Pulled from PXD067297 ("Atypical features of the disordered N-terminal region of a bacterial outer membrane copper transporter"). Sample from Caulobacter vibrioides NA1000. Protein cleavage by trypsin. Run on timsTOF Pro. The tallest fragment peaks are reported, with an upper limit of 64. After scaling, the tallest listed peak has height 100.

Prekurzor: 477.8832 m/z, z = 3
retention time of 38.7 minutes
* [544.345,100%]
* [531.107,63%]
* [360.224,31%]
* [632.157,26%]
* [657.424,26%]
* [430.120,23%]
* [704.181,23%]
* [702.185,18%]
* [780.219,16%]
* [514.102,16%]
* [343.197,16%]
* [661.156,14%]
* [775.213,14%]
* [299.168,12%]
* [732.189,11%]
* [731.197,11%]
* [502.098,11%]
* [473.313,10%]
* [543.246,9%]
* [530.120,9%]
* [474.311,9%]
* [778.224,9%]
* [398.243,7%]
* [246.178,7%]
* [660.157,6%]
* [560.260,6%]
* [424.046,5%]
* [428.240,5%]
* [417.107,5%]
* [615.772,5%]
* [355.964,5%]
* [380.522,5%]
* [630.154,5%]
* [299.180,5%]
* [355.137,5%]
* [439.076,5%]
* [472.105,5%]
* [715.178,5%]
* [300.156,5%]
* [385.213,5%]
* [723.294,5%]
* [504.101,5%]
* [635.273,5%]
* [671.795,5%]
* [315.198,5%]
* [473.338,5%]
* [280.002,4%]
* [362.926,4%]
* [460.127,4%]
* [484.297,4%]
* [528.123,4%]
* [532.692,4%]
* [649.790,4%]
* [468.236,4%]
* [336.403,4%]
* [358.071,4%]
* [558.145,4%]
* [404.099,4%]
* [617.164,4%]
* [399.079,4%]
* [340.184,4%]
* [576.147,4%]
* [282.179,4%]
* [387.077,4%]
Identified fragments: 246.178 = y2 | 343.197 = y3-17 | 360.224 = y3 | 398.243 = int(AINV) | 473.313 = y4 | 544.345 = y5 | 657.424 = y6 | 671.795 = y12-18^2+ | 704.181 = b6 | 775.213 = b7
ID: ASFTDEALAINVK plus an iron(III) ion in place of three protons (+52.911 Da), site not determined
Conf.: highly likely, 90%
Organism: Caulobacter vibrioides
Neutral mass: 1430.628 Da